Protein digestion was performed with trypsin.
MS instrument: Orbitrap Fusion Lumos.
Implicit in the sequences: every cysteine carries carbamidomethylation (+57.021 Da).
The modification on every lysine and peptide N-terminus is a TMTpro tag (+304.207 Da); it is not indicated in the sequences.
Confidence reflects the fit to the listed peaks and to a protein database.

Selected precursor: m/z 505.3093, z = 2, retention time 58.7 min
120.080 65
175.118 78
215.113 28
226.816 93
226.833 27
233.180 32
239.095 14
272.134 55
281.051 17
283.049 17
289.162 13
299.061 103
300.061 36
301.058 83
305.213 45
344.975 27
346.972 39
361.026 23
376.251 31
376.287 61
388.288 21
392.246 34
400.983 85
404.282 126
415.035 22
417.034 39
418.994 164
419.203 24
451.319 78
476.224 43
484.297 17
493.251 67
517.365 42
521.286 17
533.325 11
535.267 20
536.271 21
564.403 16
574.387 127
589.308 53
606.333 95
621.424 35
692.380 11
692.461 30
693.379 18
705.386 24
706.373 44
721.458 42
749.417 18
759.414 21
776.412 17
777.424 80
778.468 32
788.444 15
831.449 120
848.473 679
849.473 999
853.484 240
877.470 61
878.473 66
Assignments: imm F = 120.080 | y1 = 175.118 | y2-NH3 = 215.113 | y3-NH3 = 272.134 | y3 = 289.162 | tag ion = 305.213 | a1 = 376.287 | b1 = 404.282 | y4-NH3 = 419.203 | y5-NH3 = 476.224 | y5 = 493.251 | b2 = 517.365 | b3 = 574.387 | y6-NH3 = 589.308 | y6 = 606.333 | b4 = 721.458 | b5 = 778.468
Ranked matches:
#1 VIGFGGR, 99%
Elemental formula: C40[13C]7H77N11[15N]2O11
Monoisotopic mass: 1008.6041 Da
Precursor mass error: -0.1 ppm
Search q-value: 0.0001
Observed mass: 1008.604 Da
Order not fixed by the main ion series: none